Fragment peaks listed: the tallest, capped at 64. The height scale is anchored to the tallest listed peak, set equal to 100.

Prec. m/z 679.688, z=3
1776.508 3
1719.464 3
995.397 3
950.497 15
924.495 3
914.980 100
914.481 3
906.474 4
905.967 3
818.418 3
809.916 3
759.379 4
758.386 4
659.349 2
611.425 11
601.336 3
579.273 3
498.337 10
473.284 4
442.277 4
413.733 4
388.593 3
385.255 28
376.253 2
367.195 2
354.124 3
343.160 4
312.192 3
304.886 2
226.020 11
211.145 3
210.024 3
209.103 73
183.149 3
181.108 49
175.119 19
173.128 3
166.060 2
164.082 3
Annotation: y15 2+ 914.98; b2 209.10; a2 181.11; y1 175.12; y16 2+ 950.50; y15-NH3 2+ 906.47; y4 473.28; y5 601.34; y13 2+ 809.92; internal-PL-CO 183.15; internal-PL 211.15; b14 2+ 818.42; y15-H2O 2+ 905.97
Best candidate: HAPLT[Formyl]PKEEEYLQAQVR
Probability: 40%
Neutral mass: 2036.042 Da

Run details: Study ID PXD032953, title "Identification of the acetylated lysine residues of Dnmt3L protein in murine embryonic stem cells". Sample source (organism): Mus musculus. Experimental condition: strain: embryonic stem cells; material: FLAG immunoprecipitate, gel band near 50 kDa; extract: anti-FLAG immunoprecipitation, in-gel trypsin/LysC digest. Proteins were subjected to digestion with trypsin. The instrument was Q Exactive.